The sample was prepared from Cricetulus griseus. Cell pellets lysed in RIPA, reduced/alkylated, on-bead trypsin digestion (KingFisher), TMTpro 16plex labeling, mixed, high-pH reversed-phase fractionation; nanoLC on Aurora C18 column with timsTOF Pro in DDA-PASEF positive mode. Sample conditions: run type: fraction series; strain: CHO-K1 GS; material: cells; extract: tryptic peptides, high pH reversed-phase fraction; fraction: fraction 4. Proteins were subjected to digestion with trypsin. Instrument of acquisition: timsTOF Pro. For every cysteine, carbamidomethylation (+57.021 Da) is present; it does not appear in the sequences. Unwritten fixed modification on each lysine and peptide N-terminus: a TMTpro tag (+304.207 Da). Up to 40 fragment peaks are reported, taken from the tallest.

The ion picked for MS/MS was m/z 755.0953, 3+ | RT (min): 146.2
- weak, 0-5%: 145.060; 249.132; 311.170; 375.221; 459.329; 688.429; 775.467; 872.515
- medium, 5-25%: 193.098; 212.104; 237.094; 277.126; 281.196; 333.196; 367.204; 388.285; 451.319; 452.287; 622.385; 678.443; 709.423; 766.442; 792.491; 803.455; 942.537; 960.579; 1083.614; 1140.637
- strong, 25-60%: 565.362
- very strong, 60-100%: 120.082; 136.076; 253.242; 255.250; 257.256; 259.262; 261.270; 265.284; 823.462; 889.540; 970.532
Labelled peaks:
451.319 y(1) +K
678.443 y(3) +LN
792.491 y(4) +N
889.540 y(5) +P
960.579 y(6) +A
452.287 b(1) +F
565.362 b(2) +L
622.385 b(3) +G
709.423 b(4) +S
766.442 b(5) +G
823.462 b(6) +G
970.532 b(7) +F
1083.614 b(8) +I
1140.637 b(9) +G
775.467 y(4)-17
872.515 y(5)-17
942.537 a(7)
145.060 internal-GS
212.104 internal-PN
120.082 imm. F
136.076 imm. Y
Peptide: FLGSGGFIGYAPNLNK (prob. 99%)
PTMs: only the fixed ones | Molecular formula: C94[13C]14H165N21[15N]4O27 | Precursor mass error: -0.8 ppm | Matched intensity: 50% | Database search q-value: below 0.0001 | Observed mass: 2262.264 Da